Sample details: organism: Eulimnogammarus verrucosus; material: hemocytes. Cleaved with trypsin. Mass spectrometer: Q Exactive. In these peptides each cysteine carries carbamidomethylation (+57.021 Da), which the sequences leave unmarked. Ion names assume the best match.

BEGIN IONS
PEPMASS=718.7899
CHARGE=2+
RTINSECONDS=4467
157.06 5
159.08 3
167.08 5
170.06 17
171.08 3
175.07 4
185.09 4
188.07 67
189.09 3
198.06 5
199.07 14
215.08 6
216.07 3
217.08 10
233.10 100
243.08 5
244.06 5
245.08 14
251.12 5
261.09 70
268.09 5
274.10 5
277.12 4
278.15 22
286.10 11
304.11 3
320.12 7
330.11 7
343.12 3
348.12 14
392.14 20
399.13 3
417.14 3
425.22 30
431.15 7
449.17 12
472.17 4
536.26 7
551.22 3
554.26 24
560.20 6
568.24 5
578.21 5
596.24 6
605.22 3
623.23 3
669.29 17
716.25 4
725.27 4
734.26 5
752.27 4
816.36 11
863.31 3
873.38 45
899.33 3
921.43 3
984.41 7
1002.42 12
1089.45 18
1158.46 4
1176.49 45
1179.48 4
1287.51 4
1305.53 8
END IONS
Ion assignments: [(278.15, "y2"), (425.22, "y3"), (554.26, "y4"), (669.29, "y5"), (816.36, "y6"), (873.38, "y7"), (1002.42, "y8"), (1089.45, "y9"), (1176.49, "y10"), (1305.53, "y11"), (261.09, "b2"), (348.12, "b3"), (984.41, "y8-18"), (243.08, "b2-18"), (330.11, "b3-18"), (417.14, "b4-18"), (233.10, "a2"), (320.12, "a3"), (157.06, "internal SS-18"), (175.07, "internal SS"), (189.09, "internal ES-28"), (199.07, "internal ES-18"), (217.08, "internal ES"), (245.08, "internal DE"), (274.10, "internal SEG"), (277.12, "internal EF"), (286.10, "internal ESS-18"), (304.11, "internal ESS"), (392.14, "internal FDE"), (449.17, "internal EGFD")]
Match: MESSEGFDEFMK
Estimated confidence: 0.99
Calculated monoisotopic mass: 1435.5636 Da
Cleavages seen: 10 of 11
Observed mass: 1435.565 Da
Residues whose order the peaks leave open: M11-K12